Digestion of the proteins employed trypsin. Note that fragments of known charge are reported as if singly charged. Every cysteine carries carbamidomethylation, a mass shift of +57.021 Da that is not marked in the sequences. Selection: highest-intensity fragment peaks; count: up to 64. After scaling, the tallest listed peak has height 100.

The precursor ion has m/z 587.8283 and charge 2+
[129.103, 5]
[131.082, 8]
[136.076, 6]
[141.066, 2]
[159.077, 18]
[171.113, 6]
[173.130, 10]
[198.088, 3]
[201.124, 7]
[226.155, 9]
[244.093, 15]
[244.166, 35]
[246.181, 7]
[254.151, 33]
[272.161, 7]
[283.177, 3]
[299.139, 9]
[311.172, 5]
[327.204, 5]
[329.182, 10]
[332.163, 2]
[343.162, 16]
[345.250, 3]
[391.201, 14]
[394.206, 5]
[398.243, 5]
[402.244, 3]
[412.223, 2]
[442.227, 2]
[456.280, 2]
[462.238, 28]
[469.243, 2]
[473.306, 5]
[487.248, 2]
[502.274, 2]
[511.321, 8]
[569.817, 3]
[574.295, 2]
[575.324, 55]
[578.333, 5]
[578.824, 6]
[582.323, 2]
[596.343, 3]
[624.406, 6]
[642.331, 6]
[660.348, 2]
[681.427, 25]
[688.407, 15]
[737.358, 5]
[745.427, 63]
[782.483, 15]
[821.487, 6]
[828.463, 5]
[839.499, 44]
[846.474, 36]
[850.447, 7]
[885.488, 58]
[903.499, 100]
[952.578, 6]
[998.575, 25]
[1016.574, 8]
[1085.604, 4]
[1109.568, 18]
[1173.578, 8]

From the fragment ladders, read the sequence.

For the precursor at m/z 587.8283 in charge state 2+, the neutral mass is 1173.642 Da.

y ions, from the C-terminus, starting at water plus a proton (19.018):
y2 244.166: +225.148 = perhaps K + P (order unknown)
y3 391.201: +147.035 = M(+15.99)
y4 462.238: +71.037 = A
y5 575.324: +113.086 = L/I
y6 688.407: +113.083 = L/I
y7 745.427: +57.020 = G
y8 846.474: +101.047 = T
y9 903.499: +57.025 = G
y10 1016.574: +113.075 = L/I
Subtract the last y ion from the whole peptide (MH+): 158.08 = perhaps A + S, or G + T (order unknown)

The b series goes from the N-terminus, and its starting value is a proton (1.007):
b2 159.077: +158.070 = perhaps A + S, or G + T (order unknown)
b3 272.161: +113.084 = L/I
b4 329.182: +57.021 = G
b6 487.248: +158.066 = perhaps A + S, or G + T (order unknown)

Together the steps give [gap 158.070]LGTGLLAM(ox)[gap 225.148], with each open stretch written as its mass. L stands for leucine or isoleucine, which have the same mass.

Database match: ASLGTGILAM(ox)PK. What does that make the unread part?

- AS: calculated 158.069, observed 158.070
- PK: calculated 225.148, observed 225.148
Total: 1173.643 Da calculated, 1173.642 Da from the precursor.

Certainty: very high
Fragment annotation:
903.499	y9
745.427	y7
885.488	y9-H2O
575.324	y5
839.499	y9-CH4SO
846.474	y8
244.166	y2
254.151	b3-H2O
462.238	y4
681.427	y7-CH4SO
998.575	y10-H2O
159.077	b2
688.407	y6
391.201	y3
173.130	internal-SL-CO
329.182	b4
226.155	y2-H2O
131.082	a2
1016.574	y10
511.321	y5-CH4SO
201.124	internal-SL
272.161	b3
624.406	y6-CH4SO
171.113	internal-LG
578.824	precursor-H2O^2+
952.578	y10-CH4SO
327.204	y3-CH4SO
311.172	b4-H2O
828.463	y8-H2O
129.103	y1-H2O
1085.604	y11-H2O
412.223	b5-H2O
582.323	b7-H2O
487.248	b6
469.243	b6-H2O
141.066	b2-H2O
332.163	internal-LAM(ox)